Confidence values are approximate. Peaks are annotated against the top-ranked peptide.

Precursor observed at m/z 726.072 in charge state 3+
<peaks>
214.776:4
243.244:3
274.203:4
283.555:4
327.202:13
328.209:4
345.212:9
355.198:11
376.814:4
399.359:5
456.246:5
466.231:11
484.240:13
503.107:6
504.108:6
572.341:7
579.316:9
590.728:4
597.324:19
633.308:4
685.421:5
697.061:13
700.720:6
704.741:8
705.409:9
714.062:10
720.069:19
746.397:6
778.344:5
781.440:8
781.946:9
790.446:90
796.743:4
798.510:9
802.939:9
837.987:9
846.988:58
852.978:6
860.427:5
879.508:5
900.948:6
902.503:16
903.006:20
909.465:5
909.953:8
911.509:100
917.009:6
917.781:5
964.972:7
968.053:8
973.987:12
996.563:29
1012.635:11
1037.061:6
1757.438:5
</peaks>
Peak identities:
  345.212 y3 +PTK
  572.341 y5 +VQ
  685.421 y6 +L
  798.510 y7 +L
  1012.635 y9 +TI
  790.446 y14 2+
  846.988 y15 2+ +L
  911.509 y16 2+ +E
  968.053 y17 2+ +L
  996.563 y18 2+ +G
  697.061 y19 3+ +P
  355.198 b4
  484.240 b5 +E
  597.324 b6 +L
  633.308 b12 2+
  746.397 b14 2+ +IL
  802.939 b15 2+ +L
  327.202 y3-H2O
  456.246 y4-NH3
  781.440 y14-H2O 2+
  837.987 y15-H2O 2+
  879.508 y16-CH4SO 2+
  902.503 y16-H2O 2+
  466.231 b5-H2O
  579.316 b6-H2O
  704.741 parent-CH4SO 3+
  720.069 parent-H2O 3+
  781.946 y14-H2O 2+ 13C
  903.006 y16-H2O 2+ 13C
Putative IDs:
1) SPGLELPVM(+15.99)SHTILLVQPTK, 99%
Chemical formula: C98H166N24O29S
Theoretical neutral mass: 2175.1973 Da
Matched intensity: 78%
Backbone bonds with an ion: 12 of 19
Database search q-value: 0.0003
Source protein: Enhancer of rudimentary homolog (Erh, G3UW85)
Location: 12-31
Taxon: Mus musculus

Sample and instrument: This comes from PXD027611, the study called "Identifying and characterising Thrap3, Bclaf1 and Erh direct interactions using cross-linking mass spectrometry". The sample material stems from Mus musculus. Experimental condition: strain: mouse embryonic stem cells; material: nuclear extract; treatment: DSSO cross-linking; extract: anti-ARID1A immunoprecipitation, high-pH reversed-phase fractionated. Enzyme used for proteolysis: trypsin. Instrument and fragmentation method: Orbitrap Fusion Lumos, CID.